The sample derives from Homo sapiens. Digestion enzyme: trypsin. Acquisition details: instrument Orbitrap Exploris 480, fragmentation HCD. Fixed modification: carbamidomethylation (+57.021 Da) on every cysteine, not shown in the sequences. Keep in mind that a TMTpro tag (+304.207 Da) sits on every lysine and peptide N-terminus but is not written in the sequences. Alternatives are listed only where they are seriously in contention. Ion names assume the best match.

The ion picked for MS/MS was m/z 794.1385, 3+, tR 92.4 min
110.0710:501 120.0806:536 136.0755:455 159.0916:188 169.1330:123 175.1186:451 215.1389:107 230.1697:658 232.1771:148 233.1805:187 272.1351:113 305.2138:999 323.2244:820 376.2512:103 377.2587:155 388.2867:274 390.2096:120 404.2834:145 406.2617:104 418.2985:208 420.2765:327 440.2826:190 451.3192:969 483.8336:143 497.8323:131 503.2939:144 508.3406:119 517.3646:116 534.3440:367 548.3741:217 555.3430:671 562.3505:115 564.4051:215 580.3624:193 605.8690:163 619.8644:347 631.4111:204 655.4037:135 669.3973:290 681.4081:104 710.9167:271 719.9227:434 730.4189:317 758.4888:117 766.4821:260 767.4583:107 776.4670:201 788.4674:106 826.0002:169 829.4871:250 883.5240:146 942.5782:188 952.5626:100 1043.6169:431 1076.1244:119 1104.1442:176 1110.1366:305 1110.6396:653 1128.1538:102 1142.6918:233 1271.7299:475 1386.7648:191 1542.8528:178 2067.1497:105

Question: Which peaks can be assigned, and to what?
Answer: 175.1186 y1+, 272.1351 y2-NH3+, 305.2138 intact tag, 390.2096 y3+, 406.2617 b1+, 497.8323 b4++, 503.2939 y4+, 555.3430 b5++, 619.8644 b6++, 669.3973 b7++, 710.9167 b8-H2O++, 719.9227 b8++, 730.4189 y6+, 767.4583 b9-H2O++, 776.4670 b9++, 788.4674 precursor-NH3+++, 826.0002 b10++, 829.4871 y7+, 942.5782 y8+, 1043.6169 y9+, 1142.6918 y10+, 1271.7299 y11+, 1386.7648 y12+, 1542.8528 y14+

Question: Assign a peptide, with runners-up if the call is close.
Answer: TKGVDEVTIVNILTNR
Confidence: very high

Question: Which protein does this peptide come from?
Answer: Annexin A2 (ANXA2, P07355), residues 48 to 63.

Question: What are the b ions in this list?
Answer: b1, b4, b5, b6, b7, b8, b9 and b10.